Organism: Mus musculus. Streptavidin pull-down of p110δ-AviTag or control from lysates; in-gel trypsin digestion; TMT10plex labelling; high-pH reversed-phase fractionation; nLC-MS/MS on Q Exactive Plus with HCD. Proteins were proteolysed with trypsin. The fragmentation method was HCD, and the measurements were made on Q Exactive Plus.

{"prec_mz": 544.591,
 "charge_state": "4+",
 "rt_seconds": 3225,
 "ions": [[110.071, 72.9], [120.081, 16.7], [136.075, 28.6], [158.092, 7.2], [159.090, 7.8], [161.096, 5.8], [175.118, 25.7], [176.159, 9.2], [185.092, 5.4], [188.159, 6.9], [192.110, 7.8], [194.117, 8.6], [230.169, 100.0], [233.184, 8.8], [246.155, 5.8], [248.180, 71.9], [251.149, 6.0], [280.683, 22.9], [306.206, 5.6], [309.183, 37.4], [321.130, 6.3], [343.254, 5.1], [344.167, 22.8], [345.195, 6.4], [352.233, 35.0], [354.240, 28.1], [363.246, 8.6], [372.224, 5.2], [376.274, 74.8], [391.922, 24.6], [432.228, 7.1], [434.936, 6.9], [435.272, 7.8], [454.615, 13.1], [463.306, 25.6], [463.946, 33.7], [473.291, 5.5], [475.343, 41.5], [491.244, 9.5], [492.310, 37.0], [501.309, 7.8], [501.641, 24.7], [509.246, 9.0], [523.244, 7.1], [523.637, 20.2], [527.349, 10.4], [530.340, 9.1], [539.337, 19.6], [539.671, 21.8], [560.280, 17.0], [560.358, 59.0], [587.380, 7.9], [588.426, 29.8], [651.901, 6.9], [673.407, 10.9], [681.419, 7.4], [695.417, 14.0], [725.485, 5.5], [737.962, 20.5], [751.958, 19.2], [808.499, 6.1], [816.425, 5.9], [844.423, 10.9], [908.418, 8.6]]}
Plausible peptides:
1) [TMT6plex]-NK[TMT6plex]K[TMT6plex]DESLLPSK[TMT6plex]	99%
PTMs: a TMT 6/10/11-plex tag on the N-terminus, a TMT 6/10/11-plex tag on K2, a TMT 6/10/11-plex tag on K3 and a TMT 6/10/11-plex tag on K11
Molecular formula: C86[13C]16H175N19[15N]4O27
Explained intensity: 39%
Bonds covered: 7 of 10
Order taken from the database: N1-D4
Fragment assignments: 230.169 (tag ion); 280.683 (y3²⁺); 376.274 (y1); 391.922 (b4³⁺); 434.936 (b5³⁺); 435.272 (b5³⁺ isotope); 463.306 (y2); 463.946 (b6³⁺); 501.641 (b7³⁺); 539.337 (b8³⁺); 539.671 (b8³⁺ isotope); 560.358 (y3); 587.380 (b4²⁺); 651.901 (b5²⁺); 695.417 (b6²⁺); 751.958 (b7²⁺); 808.499 (b8²⁺)